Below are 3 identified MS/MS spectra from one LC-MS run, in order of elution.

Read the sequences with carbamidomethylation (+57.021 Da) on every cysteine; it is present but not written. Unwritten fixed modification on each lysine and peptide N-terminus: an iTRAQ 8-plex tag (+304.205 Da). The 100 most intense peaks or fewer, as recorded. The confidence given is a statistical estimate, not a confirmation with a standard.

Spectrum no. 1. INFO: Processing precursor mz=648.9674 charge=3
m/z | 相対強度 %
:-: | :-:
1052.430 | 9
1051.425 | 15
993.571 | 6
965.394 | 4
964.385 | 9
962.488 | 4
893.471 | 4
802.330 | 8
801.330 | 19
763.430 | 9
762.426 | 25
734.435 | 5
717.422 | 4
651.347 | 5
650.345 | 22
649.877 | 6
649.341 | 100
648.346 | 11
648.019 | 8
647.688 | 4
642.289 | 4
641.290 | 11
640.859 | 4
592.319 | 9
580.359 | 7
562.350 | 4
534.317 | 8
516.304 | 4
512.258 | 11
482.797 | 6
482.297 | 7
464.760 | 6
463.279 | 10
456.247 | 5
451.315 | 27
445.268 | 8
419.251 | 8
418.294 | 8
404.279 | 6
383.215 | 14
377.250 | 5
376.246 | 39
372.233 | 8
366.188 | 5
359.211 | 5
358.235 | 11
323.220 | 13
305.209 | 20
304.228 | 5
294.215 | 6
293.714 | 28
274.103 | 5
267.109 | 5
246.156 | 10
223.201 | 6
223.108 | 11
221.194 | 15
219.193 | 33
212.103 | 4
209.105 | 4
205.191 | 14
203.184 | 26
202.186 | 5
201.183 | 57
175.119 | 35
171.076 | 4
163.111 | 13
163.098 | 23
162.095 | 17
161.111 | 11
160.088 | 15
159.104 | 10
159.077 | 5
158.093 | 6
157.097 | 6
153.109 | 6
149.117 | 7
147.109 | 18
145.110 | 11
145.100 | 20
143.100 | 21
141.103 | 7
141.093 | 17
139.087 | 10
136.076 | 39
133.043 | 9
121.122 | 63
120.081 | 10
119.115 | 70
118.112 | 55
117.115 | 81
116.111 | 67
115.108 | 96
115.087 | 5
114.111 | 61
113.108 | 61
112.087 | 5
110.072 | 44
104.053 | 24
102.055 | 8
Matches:
1) ASADLMSYCEEHAR isolated at M+1, probability 0.99
From protein: Guanine nucleotide-binding protein G(I)/G(S)/G(O) subunit gamma-12 (GNG12, Q9UBI6)
Labelled peaks: 102.055 -> E immonium, 104.053 -> M immonium, 110.072 -> H immonium, 112.087 -> R-NH3 immonium, 113.108 -> tag reporter, 114.111 -> tag reporter, 115.108 -> tag reporter, 116.111 -> tag reporter, 117.115 -> tag reporter, 118.112 -> tag reporter, 119.115 -> tag reporter, 121.122 -> tag reporter, 133.043 -> C(cam) immonium, 136.076 -> Y immonium, 158.093 -> y(1)-NH3, 175.119 -> y(1), 246.156 -> y(2), 274.103 -> SAD internal, 366.188 -> y(3)-NH3, 376.246 -> b(1), 377.250 -> b(1) M+1, 383.215 -> y(3), 445.268 -> b(2)-H2O, 463.279 -> b(2), 512.258 -> y(4), 516.304 -> b(3)-H2O, 534.317 -> b(3), 641.290 -> y(5), 642.289 -> y(5) M+1, 734.435 -> a(5), 762.426 -> b(5), 763.430 -> b(5) M+1, 801.330 -> y(6), 802.330 -> y(6) M+1, 893.471 -> b(6), 962.488 -> b(7)-H2O, 964.385 -> y(7), 965.394 -> y(7) M+1, 1051.425 -> y(8), 1052.430 -> y(8) M+1

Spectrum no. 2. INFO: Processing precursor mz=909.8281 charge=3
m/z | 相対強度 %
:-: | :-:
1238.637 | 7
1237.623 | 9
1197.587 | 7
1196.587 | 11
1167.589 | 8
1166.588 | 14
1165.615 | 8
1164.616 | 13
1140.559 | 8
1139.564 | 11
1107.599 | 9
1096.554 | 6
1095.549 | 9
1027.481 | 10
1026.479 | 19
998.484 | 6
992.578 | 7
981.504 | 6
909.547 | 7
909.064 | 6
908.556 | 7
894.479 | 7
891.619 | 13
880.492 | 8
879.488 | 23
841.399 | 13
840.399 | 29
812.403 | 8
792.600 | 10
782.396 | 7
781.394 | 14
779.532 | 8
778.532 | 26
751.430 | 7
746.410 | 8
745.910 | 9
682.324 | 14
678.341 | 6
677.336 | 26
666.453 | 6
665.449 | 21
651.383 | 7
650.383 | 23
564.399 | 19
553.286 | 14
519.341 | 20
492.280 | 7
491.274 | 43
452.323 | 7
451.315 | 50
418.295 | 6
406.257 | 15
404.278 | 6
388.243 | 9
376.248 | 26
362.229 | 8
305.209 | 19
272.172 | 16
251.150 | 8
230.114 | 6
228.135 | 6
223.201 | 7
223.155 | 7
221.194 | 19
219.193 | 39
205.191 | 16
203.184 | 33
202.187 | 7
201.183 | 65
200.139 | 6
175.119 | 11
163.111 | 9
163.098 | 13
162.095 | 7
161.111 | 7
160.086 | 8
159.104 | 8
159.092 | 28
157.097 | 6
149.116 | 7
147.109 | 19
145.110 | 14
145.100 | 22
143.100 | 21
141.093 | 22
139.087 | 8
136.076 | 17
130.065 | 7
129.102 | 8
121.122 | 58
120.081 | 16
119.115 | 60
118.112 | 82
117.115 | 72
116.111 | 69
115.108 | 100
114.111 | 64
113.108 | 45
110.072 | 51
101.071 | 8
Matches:
1) ADGEYWLGLQNM(+15.99)HLLTLK isolated at M+1, probability 0.85
2) ADGEYWLGLQN(+0.98)M(+15.99)HLLTLK, probability 0.10
From protein: Microfibril-associated glycoprotein 4 (MFAP4, P55083)
Labelled peaks, assuming the first: 101.071 -> Q immonium, 110.072 -> H immonium, 113.108 -> tag reporter, 114.111 -> tag reporter, 115.108 -> tag reporter, 116.111 -> tag reporter, 117.115 -> tag reporter, 118.112 -> tag reporter, 119.115 -> tag reporter, 121.122 -> tag reporter, 136.076 -> Y immonium, 159.092 -> W immonium, 305.209 -> intact tag, 376.248 -> b(1), 451.315 -> y(1), 491.274 -> b(2), 492.280 -> b(2) M+1, 564.399 -> y(2), 665.449 -> y(3), 666.453 -> y(3) M+1, 677.336 -> b(4), 678.341 -> b(4) M+1, 778.532 -> y(4), 779.532 -> y(4) M+1, 812.403 -> a(5), 840.399 -> b(5), 841.399 -> b(5) M+1, 891.619 -> y(5), 998.484 -> a(6), 1026.479 -> b(6), 1027.481 -> b(6) M+1, 1139.564 -> b(7), 1140.559 -> b(7) M+1, 1196.587 -> b(8), 1197.587 -> b(8) M+1

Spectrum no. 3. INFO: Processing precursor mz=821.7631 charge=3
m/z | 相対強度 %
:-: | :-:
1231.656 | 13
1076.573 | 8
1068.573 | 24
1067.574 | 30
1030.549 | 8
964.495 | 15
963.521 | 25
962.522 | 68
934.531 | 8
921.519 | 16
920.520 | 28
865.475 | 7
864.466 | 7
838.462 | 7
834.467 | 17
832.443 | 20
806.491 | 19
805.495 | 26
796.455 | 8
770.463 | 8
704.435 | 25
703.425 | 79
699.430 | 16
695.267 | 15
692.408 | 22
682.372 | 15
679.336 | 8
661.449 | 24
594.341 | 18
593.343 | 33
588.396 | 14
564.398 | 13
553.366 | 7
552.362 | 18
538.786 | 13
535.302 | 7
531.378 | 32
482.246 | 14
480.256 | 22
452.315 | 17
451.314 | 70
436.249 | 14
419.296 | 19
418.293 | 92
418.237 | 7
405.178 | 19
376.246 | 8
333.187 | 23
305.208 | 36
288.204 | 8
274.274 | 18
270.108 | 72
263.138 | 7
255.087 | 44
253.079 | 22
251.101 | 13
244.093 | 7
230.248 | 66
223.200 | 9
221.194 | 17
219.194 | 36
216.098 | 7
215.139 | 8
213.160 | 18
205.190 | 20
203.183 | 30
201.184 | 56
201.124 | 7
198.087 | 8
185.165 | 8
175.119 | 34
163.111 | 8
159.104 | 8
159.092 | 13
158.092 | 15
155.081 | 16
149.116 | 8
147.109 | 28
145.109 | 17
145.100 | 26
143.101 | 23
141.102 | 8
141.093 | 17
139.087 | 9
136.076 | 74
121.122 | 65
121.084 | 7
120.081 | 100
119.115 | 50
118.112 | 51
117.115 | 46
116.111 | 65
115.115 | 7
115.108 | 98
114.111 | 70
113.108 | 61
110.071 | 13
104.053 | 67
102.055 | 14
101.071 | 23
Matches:
1) ILGDMQPGDYFDLVLFGTR isolated at M+2, probability 0.99
From protein: Inter-alpha-trypsin inhibitor heavy chain H1 (ITIH1, P19827)
Labelled peaks: 101.071 -> Q immonium, 104.053 -> M immonium, 113.108 -> tag reporter, 114.111 -> tag reporter, 115.108 -> tag reporter, 115.115 -> tag reporter, 116.111 -> tag reporter, 117.115 -> tag reporter, 118.112 -> tag reporter, 119.115 -> tag reporter, 121.122 -> tag reporter, 136.076 -> Y immonium, 158.092 -> y(1)-NH3, 175.119 -> y(1), 270.108 -> PGD internal, 333.187 -> y(3), 418.293 -> b(1), 419.296 -> b(1) M+1, 480.256 -> y(4), 531.378 -> b(2), 588.396 -> b(3), 593.343 -> y(5), 594.341 -> y(5) M+1, 692.408 -> y(6), 695.267 -> PGDYFD internal, 703.425 -> b(4), 704.435 -> b(4) M+1, 805.495 -> y(7), 834.467 -> b(5), 920.520 -> y(8), 921.519 -> y(8) M+1, 934.531 -> a(6), 962.522 -> b(6), 963.521 -> b(6) M+1, 1067.574 -> y(9), 1068.573 -> y(9) M+1

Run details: Sample origin: Homo sapiens. Sample conditions: material: uterosacral ligament connective tissue. The digestion used trypsin. The instrument was Q Exactive.